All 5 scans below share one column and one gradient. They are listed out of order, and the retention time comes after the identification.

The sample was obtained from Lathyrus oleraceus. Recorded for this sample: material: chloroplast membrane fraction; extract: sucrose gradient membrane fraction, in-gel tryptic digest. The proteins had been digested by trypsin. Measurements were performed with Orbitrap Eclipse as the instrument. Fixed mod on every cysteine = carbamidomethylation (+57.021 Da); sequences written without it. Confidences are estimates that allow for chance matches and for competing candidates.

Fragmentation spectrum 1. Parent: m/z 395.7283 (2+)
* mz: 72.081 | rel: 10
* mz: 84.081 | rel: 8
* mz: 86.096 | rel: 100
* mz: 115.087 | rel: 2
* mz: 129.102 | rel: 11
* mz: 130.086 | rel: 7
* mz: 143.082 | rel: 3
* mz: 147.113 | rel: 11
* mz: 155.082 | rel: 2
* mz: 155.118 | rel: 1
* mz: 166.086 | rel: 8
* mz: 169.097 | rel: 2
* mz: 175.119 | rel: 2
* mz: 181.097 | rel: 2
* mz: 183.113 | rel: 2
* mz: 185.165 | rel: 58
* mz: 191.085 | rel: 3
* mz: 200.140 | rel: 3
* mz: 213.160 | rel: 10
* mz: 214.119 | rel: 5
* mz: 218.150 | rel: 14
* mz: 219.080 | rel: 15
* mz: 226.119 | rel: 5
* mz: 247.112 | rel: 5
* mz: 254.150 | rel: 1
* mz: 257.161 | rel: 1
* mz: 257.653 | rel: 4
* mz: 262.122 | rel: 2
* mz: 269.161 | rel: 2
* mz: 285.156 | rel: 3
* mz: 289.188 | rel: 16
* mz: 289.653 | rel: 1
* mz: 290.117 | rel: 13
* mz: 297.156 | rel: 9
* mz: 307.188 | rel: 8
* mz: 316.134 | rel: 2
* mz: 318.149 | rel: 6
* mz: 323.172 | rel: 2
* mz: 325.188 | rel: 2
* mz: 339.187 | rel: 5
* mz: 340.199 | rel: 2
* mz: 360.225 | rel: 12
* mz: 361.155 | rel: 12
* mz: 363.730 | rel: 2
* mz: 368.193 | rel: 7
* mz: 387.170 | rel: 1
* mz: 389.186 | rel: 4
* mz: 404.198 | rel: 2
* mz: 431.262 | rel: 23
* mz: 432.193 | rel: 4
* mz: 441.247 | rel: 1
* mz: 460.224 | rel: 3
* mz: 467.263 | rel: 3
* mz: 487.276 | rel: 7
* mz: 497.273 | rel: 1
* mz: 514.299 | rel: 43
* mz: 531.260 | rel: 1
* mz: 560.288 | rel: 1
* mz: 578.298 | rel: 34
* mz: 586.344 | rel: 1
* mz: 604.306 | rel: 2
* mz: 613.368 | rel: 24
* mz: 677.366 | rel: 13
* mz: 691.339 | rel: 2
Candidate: IVM[Oxidation]AAAAK
Estimated confidence: 99%
Peak assignments:
m/z 72.081: imm V
m/z 84.081: imm K-NH3
m/z 86.096: imm L/I
m/z 115.087: int. AA-CO
m/z 129.102: y1-H2O
m/z 130.086: y1-NH3
m/z 143.082: int. AA
m/z 147.113: y1
m/z 185.165: a2
m/z 191.085: int. M[Oxidation]A-CO
m/z 200.140: y2-H2O
m/z 213.160: b2
m/z 214.119: int. AAA
m/z 218.150: y2
m/z 219.080: int. M[Oxidation]A
m/z 247.112: int. VM[Oxidation]
m/z 257.653: y6-CH4SO^2
m/z 285.156: int. AAAA
m/z 289.188: y3
m/z 289.653: y6^2
m/z 290.117: int. M[Oxidation]AA
m/z 307.188: y7-CH4SO^2
m/z 318.149: int. VM[Oxidation]A
m/z 339.187: y7^2
m/z 360.225: y4
m/z 361.155: int. M[Oxidation]AAA
m/z 363.730: precursor-CH4SO^2
m/z 389.186: int. VM[Oxidation]AA
m/z 431.262: y5
m/z 514.299: y6-CH4SO
m/z 578.298: y6
m/z 613.368: y7-CH4SO
m/z 677.366: y7
Elution time: 12.8 minutes

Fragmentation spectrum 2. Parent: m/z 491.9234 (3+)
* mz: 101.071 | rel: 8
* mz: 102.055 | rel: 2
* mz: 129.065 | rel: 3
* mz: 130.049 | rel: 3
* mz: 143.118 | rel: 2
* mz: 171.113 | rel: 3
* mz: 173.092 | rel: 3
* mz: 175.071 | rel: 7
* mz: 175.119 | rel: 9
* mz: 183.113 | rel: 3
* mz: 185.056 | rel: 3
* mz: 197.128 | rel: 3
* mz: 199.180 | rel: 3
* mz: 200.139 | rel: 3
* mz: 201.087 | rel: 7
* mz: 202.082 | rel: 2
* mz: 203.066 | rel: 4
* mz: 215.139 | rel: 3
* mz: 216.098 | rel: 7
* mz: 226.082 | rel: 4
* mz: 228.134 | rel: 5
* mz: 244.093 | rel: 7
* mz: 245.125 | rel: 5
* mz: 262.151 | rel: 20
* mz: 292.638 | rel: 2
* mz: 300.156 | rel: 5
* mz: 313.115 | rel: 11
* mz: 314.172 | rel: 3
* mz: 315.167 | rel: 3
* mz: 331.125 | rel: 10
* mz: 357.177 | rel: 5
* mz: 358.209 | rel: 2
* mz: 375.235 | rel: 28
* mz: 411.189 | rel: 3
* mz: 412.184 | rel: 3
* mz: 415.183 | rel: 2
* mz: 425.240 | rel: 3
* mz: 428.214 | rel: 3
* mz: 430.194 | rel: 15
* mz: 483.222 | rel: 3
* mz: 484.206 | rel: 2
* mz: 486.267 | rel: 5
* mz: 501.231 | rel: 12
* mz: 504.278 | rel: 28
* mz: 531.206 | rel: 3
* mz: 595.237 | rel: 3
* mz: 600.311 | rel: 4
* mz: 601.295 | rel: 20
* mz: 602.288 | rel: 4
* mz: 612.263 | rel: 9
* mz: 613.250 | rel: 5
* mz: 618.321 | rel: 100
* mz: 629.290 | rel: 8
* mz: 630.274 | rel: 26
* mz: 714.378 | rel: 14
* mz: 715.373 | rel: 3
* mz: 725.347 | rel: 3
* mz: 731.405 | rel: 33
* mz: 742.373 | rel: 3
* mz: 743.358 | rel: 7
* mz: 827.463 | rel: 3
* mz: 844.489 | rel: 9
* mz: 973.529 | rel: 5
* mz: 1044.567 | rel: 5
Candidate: DSQVAEILNEISR
Estimated confidence: 99%
Peak assignments:
m/z 101.071: imm Q
m/z 102.055: imm E
m/z 143.118: int. VA-CO
m/z 171.113: int. VA
m/z 173.092: int. AE-CO
m/z 175.071: a2
m/z 175.119: y1
m/z 185.056: b2-H2O
m/z 200.139: int. QV-CO
m/z 201.087: int. AE
m/z 203.066: b2
m/z 216.098: int. SQ
m/z 226.082: int. NE-H2O
m/z 228.134: int. QV
m/z 244.093: int. NE
m/z 245.125: y2-NH3
m/z 262.151: y2
m/z 300.156: int. VAE
m/z 313.115: b3-H2O
m/z 314.172: int. AEI
m/z 315.167: int. SQV
m/z 331.125: b3
m/z 357.177: int. LNE
m/z 358.209: y3-NH3
m/z 375.235: y3
m/z 412.184: b4-H2O
m/z 428.214: int. QVAE
m/z 430.194: b4
m/z 483.222: b5-H2O
m/z 484.206: b5-NH3
m/z 486.267: y4-H2O
m/z 501.231: b5
m/z 504.278: y4
m/z 600.311: y5-H2O
m/z 601.295: y5-NH3
m/z 612.263: b6-H2O
m/z 613.250: b6-NH3
m/z 618.321: y5
m/z 630.274: b6
m/z 714.378: y6-NH3
m/z 725.347: b7-H2O
m/z 731.405: y6
m/z 743.358: b7
m/z 827.463: y7-NH3
m/z 844.489: y7
m/z 973.529: y8
m/z 1044.567: y9
Elution time: 94.4 minutes

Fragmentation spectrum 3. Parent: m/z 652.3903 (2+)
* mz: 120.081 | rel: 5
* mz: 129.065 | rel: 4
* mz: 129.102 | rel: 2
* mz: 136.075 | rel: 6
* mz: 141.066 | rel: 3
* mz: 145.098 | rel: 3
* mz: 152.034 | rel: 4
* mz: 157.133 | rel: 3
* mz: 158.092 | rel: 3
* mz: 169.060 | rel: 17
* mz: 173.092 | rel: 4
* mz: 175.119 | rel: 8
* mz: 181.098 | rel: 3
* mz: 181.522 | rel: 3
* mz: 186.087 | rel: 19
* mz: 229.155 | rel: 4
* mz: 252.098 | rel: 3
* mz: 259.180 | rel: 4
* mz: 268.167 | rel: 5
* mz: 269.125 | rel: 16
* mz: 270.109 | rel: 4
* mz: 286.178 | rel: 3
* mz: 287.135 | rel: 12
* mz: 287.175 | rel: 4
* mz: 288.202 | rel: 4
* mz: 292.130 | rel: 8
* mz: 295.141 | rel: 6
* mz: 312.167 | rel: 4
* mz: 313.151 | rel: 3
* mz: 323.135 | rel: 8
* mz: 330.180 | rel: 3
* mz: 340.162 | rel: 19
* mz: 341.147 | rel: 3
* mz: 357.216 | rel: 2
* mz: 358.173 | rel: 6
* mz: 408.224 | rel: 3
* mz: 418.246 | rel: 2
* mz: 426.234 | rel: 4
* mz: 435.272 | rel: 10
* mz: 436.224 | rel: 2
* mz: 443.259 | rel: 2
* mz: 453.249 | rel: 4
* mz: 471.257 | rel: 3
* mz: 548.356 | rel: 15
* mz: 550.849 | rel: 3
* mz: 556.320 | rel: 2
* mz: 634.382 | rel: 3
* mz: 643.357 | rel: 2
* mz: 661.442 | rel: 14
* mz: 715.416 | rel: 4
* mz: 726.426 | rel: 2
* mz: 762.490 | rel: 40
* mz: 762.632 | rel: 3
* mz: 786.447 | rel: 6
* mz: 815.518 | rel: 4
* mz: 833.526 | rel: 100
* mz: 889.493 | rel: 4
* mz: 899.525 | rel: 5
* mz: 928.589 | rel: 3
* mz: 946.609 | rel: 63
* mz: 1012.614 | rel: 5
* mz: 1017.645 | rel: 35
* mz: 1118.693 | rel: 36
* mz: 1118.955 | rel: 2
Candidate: GQTAIATILFLR
Estimated confidence: 99%
Peak assignments:
m/z 120.081: imm F
m/z 145.098: int. TA-CO
m/z 158.092: a2
m/z 169.060: b2-NH3
m/z 173.092: int. TA
m/z 175.119: y1
m/z 186.087: b2
m/z 268.167: int. TAI-H2O
m/z 269.125: b3-H2O
m/z 270.109: b3-NH3
m/z 286.178: int. TAI
m/z 287.135: b3
m/z 288.202: y2
m/z 330.180: a4
m/z 340.162: b4-H2O
m/z 341.147: b4-NH3
m/z 357.216: int. TAIA
m/z 358.173: b4
m/z 418.246: y3-NH3
m/z 435.272: y3
m/z 443.259: a5
m/z 453.249: b5-H2O
m/z 471.257: b5
m/z 548.356: y4
m/z 550.849: y10-H2O^2
m/z 661.442: y5
m/z 762.490: y6
m/z 815.518: y7-H2O
m/z 833.526: y7
m/z 928.589: y8-H2O
m/z 946.609: y8
m/z 1017.645: y9
m/z 1118.693: y10
Elution time: 97.4 minutes

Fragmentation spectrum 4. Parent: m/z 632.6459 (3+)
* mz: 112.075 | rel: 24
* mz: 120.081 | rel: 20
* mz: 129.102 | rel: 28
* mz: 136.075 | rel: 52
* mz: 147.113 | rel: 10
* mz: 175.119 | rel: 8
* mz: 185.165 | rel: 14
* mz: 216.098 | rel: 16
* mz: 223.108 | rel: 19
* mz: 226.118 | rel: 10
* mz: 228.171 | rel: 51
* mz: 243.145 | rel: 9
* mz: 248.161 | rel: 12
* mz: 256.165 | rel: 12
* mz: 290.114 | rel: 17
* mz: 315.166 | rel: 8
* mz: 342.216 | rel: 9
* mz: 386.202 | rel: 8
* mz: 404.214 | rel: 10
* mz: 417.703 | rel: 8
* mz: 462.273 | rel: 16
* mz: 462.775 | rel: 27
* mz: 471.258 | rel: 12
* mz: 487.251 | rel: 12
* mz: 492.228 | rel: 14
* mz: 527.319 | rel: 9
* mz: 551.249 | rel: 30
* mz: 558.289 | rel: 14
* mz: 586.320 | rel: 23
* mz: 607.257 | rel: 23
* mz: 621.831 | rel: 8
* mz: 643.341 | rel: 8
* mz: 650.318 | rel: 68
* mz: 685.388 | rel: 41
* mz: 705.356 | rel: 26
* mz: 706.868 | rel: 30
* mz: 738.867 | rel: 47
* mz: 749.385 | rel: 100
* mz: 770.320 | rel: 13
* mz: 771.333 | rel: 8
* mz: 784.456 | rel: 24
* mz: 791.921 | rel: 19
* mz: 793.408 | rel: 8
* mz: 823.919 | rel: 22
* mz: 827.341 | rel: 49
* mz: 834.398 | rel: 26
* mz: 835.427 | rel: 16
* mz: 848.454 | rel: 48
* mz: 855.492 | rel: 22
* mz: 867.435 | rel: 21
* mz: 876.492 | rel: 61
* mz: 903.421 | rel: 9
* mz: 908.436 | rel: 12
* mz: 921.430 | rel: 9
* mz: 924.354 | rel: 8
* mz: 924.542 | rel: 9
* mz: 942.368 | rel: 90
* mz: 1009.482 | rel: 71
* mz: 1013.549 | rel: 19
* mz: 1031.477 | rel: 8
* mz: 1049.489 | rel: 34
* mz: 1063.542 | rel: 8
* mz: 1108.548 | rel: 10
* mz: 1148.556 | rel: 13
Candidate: IVKDAIASGVDGYDDETK
Estimated confidence: 99%
Peak assignments:
m/z 129.102: y1-H2O
m/z 136.075: imm Y
m/z 147.113: y1
m/z 185.165: a2
m/z 216.098: int. ASG
m/z 248.161: y2
m/z 256.165: int. AIA
m/z 315.166: int. KDA
m/z 492.228: y4
m/z 527.319: b5
m/z 607.257: y5
m/z 770.320: y6
m/z 827.341: y7
m/z 855.492: b9
m/z 924.354: y8-H2O
m/z 942.368: y8
Apparently also in the isolation window: NKVESFESQVVVM[Oxidation]QEK [z=3] - b2 243.145, b3 342.216, y3 404.214, b4 471.258, y4 551.249, b5 558.289, y5 650.318, b6 705.356, y6 749.385, b7 834.398, y7 848.454, b8 921.430, b9 1049.489, y9 1063.542, b10 1148.556
Elution time: 46.2 minutes

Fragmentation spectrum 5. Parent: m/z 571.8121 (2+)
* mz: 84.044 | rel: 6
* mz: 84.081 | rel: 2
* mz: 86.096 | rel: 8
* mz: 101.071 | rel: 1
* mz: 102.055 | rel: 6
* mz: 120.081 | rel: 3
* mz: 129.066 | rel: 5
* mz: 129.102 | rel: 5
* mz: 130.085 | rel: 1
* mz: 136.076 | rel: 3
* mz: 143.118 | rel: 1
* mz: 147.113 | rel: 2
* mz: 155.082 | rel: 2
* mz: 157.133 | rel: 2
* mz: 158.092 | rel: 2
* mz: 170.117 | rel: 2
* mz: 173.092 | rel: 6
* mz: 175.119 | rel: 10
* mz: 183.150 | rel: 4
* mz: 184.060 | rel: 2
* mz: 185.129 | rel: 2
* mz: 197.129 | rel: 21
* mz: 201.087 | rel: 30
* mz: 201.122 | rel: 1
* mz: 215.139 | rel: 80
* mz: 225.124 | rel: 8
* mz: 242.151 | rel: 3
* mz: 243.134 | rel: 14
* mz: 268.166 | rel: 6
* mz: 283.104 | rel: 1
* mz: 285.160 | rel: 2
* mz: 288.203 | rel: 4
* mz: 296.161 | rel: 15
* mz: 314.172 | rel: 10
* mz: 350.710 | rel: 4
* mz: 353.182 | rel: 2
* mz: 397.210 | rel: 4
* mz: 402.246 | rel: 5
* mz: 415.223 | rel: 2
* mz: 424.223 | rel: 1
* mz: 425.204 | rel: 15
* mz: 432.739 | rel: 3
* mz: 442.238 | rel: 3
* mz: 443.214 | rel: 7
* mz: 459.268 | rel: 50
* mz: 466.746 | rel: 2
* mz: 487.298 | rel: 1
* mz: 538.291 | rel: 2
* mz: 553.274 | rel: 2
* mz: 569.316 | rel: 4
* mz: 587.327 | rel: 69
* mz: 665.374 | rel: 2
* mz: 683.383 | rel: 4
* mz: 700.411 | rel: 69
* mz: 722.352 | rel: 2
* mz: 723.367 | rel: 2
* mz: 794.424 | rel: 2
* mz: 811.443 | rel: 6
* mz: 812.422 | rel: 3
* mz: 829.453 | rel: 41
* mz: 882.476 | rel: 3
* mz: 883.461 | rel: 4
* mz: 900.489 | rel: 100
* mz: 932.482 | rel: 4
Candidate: EIAELQGNLR
Estimated confidence: 99%
Peak assignments:
m/z 84.044: imm E-H2O
m/z 86.096: imm L/I
m/z 101.071: imm Q
m/z 102.055: a1
m/z 157.133: int. IA-CO
m/z 158.092: y1-NH3
m/z 173.092: int. AE-CO
m/z 175.119: y1
m/z 185.129: int. IA
m/z 201.087: int. AE
m/z 215.139: a2
m/z 225.124: b2-H2O
m/z 242.151: int. LQ
m/z 243.134: b2
m/z 288.203: y2
m/z 296.161: b3-H2O
m/z 314.172: b3
m/z 350.710: y6^2
m/z 402.246: y3
m/z 425.204: b4-H2O
m/z 442.238: y4-NH3
m/z 443.214: b4
m/z 459.268: y4
m/z 538.291: b5-H2O
m/z 587.327: y5
m/z 683.383: y6-NH3
m/z 700.411: y6
m/z 723.367: b7-H2O
m/z 811.443: y7-H2O
m/z 812.422: y7-NH3
m/z 829.453: y7
m/z 882.476: y8-H2O
m/z 883.461: y8-NH3
m/z 900.489: y8
Elution time: 46.1 minutes